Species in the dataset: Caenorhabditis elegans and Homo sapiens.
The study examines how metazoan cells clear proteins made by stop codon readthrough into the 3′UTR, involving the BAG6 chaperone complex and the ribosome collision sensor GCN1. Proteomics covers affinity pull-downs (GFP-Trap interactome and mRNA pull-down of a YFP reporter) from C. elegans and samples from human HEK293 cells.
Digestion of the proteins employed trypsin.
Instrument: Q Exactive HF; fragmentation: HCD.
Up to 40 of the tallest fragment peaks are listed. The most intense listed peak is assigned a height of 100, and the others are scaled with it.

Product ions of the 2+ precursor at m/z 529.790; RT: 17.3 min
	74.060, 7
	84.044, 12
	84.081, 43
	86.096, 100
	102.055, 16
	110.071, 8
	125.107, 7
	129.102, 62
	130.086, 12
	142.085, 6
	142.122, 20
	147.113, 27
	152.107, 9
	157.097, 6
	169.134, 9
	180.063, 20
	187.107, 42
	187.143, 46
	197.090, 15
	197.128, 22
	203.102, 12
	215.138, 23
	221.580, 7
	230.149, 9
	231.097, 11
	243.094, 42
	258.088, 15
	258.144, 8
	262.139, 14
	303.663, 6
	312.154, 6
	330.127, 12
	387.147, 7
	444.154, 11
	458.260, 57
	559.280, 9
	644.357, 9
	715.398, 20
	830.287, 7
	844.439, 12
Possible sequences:
#1 LTEAK(cm)PVDK | 0.75
Peaks accounted for: 74.060 = imm. T | 84.044 = imm. E-H2O | 84.081 = imm. K-NH3 | 86.096 = imm. L/I | 102.055 = imm. E | 129.102 = y1-H2O | 130.086 = y1-NH3 | 147.113 = y1 | 187.143 = a2 | 197.128 = b2-H2O | 203.102 = internal-TE-CO | 215.138 = b2 | 230.149 = internal-AK(cm)-CO | 231.097 = internal-TE | 258.144 = internal-AK(cm) | 262.139 = y2 | 312.154 = internal-PVD | 458.260 = y4 | 644.357 = y5 | 715.398 = y6 | 844.439 = y7